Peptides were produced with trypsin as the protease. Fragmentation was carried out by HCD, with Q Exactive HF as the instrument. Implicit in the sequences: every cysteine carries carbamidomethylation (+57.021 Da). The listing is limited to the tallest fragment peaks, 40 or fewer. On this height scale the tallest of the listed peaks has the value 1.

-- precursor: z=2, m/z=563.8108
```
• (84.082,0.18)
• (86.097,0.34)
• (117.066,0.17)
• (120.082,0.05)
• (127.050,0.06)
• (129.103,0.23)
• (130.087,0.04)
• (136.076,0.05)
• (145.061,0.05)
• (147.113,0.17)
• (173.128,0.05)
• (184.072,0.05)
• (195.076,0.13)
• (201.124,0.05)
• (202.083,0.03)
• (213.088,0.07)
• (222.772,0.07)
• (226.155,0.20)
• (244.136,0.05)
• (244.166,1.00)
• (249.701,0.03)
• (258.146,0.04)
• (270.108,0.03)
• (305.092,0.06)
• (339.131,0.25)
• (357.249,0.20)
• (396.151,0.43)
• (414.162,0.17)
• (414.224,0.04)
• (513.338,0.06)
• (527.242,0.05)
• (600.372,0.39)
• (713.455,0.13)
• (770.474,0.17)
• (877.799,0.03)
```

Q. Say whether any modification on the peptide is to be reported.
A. Yes, report cyclisation to pyroglutamate on the N-terminus.

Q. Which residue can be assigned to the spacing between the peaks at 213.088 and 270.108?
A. The spacing comes out at 57.020. That corresponds to glycine (G), residue mass 57.021.

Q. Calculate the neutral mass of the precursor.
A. The expression (m/z − 1.00728) × 2 evaluates to 1125.607 Da.

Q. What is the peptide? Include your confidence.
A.
- [-17.0265]-QTGSGLSGVLPK, probability 0.99

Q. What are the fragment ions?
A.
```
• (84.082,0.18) Imm-K-NH3
• (86.097,0.34) Imm-L/I
• (117.066,0.17) internal-GS-CO
• (120.082,0.05) none
• (127.050,0.06) internal-GS-H2O
• (129.103,0.23) y(1)-H2O
• (130.087,0.04) y(1)-NH3
• (136.076,0.05) none
• (145.061,0.05) internal-GS
• (147.113,0.17) y(1)
• (173.128,0.05) internal-LS-CO
• (184.072,0.05) internal-GSG-H2O
• (195.076,0.13) b(2)-H2O
• (201.124,0.05) internal-LS
• (202.083,0.03) internal-GSG
• (213.088,0.07) b(2)
• (222.772,0.07) none
• (226.155,0.20) y(2)-H2O
• (244.136,0.05) none
• (244.166,1.00) y(2)
• (249.701,0.03) none
• (258.146,0.04) internal-SGL
• (270.108,0.03) b(3)
• (305.092,0.06) none
• (339.131,0.25) b(4)-H2O
• (357.249,0.20) y(3)
• (396.151,0.43) b(5)-H2O
• (414.162,0.17) b(5)
• (414.224,0.04) none
• (513.338,0.06) y(5)
• (527.242,0.05) b(6)
• (600.372,0.39) y(6)
• (713.455,0.13) y(7)
• (770.474,0.17) y(8)
• (877.799,0.03) none
```

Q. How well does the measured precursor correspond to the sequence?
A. Using the theoretical m/z of 563.8088, one obtains an error of +3.6 ppm.